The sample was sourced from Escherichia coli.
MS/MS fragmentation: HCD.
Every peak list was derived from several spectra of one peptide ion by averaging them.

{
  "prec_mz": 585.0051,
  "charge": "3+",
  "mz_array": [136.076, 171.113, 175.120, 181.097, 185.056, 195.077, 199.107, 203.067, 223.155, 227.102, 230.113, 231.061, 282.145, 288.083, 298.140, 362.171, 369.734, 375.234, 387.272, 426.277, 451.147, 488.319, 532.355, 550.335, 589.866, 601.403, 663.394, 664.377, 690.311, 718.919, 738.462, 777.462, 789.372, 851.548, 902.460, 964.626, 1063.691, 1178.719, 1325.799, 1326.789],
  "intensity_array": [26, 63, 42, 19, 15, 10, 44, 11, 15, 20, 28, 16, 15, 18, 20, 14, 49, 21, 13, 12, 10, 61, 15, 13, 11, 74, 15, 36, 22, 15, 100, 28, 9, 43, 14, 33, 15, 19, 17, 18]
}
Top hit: PTTQFDVLIHILSLR, probability 99%
Calculated monoisotopic mass: 1751.9934 Da
Intensity explained: 76%
Organism: Escherichia coli
Order not fixed by the main ion series: P1-T2, T3-Q4, S13-L14
What each peak is:
738.462,y6
601.403,y5
171.113,a2
488.319,y4
369.734,y6²⁺
199.107,b2
851.548,y7
175.120,y1
964.626,y8
230.113,int TQ
690.311,b6
375.234,y3
181.097,b2-H2O
1178.719,y10
1326.789,y11 isotope
1325.799,y11
663.394,y11²⁺
532.355,y9²⁺
1063.691,y9
718.919,y12-NH3²⁺
282.145,b3-H2O
362.171,int FDV
902.460,b8
426.277,y7²⁺
589.866,y10²⁺
789.372,b7